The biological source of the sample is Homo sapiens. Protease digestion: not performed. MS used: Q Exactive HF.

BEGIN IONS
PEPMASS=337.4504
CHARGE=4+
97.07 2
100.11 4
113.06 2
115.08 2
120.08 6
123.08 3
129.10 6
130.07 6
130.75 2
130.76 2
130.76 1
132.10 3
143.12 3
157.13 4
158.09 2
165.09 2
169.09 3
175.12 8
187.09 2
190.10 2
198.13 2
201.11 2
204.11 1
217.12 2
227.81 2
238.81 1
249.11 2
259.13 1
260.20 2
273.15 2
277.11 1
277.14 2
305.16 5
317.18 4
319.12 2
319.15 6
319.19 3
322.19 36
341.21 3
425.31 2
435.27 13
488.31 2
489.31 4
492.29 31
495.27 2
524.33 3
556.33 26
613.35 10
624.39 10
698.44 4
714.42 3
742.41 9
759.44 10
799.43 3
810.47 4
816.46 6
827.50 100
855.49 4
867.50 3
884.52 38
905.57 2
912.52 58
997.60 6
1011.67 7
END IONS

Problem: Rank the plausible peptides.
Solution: RRKDWIGIFR - very high

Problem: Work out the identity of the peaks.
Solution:
  827.50 a6
  912.52 b7
  884.52 a7
  322.19 y2
  492.29 y4
  556.33 b4
  435.27 y3
  742.41 b5
  175.12 y1
  120.08 immonium F
  305.16 y2-NH3
  855.49 b6
  714.42 a5
  158.09 y1-NH3